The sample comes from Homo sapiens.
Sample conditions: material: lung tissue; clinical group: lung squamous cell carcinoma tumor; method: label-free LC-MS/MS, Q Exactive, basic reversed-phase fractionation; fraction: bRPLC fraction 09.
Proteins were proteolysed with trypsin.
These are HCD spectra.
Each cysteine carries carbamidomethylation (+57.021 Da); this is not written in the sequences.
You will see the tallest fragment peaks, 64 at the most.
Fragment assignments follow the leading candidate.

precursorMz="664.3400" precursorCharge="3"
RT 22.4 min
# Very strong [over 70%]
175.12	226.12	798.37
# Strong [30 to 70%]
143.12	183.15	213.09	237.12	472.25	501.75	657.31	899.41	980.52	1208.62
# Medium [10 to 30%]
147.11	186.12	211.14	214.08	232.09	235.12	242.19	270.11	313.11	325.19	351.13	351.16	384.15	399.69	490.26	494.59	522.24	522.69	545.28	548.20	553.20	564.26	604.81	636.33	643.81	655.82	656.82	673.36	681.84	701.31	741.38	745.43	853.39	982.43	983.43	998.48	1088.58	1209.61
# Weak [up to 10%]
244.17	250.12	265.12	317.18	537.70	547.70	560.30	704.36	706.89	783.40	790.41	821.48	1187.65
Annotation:
175.12 y1 +R
564.26 y4 +TQC
701.31 y5 +H
351.16 y5++
798.37 y6 +P
399.69 y6++
899.41 y7 +T
998.48 y8 +V
1208.62 y10 +PL
604.81 y10++
313.11 b3 +(carb)-GPD
384.15 b4 +A
783.40 b8
First choice: (carb)-GPDAASKLPLVTPHTQCR
ID confidence: 99%
Other contenders: none in contention
Formula: C84H139N27O27S
Precursor error: -3.6 ppm
Source protein: 26S proteasome regulatory subunit 4 (PSMC1, P62191)
Measured neutral mass: 1989.998 Da
Order not fixed by the main ion series: G1-D3, A5-L8, P9-L10, T15-C17